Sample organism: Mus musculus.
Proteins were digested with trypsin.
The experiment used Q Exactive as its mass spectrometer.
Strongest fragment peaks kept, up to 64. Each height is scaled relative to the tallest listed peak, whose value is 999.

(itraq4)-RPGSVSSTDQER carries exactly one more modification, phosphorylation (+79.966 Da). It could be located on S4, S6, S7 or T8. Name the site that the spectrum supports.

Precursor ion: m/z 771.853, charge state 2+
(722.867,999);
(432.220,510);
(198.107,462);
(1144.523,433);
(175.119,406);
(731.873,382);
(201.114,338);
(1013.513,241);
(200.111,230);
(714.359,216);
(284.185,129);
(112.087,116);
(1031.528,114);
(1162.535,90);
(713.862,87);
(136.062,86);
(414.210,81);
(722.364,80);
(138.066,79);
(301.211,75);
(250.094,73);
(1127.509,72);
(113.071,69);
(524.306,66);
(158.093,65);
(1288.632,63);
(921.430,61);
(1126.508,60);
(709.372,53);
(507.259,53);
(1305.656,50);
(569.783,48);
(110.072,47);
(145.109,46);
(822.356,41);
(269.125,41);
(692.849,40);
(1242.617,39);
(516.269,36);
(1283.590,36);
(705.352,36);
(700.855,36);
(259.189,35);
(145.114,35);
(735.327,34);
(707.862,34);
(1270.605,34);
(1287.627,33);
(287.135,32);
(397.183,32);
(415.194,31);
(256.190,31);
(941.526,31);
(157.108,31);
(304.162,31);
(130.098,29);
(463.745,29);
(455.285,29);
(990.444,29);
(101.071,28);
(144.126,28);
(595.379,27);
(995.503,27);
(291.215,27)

S4 accounts for y7 at 822.356 and y8 at 921.430, which S6 cannot do. The observation of y6 at 735.327, y7 at 822.356 and y8 at 921.430 is consistent with S4 and inconsistent with S7. Ion(s) y6 at 735.327, y7 at 822.356 and y8 at 921.430: match for S4, no match for T8. Assigned site S4: (itraq4)-RPGS(ph)VSSTDQER.

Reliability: very strong, 99%
Fragment annotation:
175.119: y1
304.162: y2
432.220: y3
735.327: y6
822.356: y7
921.430: y8
301.211: b1
455.285: b3
157.108: y1-H2O
158.093: y1-NH3
287.135: y2-NH3
414.210: y3-H2O
415.194: y3-NH3
990.444: y9-H3PO4
1144.523: y11-H3PO4
524.306: b4-H3PO4
1013.513: b9-H3PO4
507.259: b9-H3PO4++
1270.605: b11-H3PO4
722.867: precursor-H3PO4++
101.071: Q immonium
112.087: R-NH3 immonium
145.109: tag ion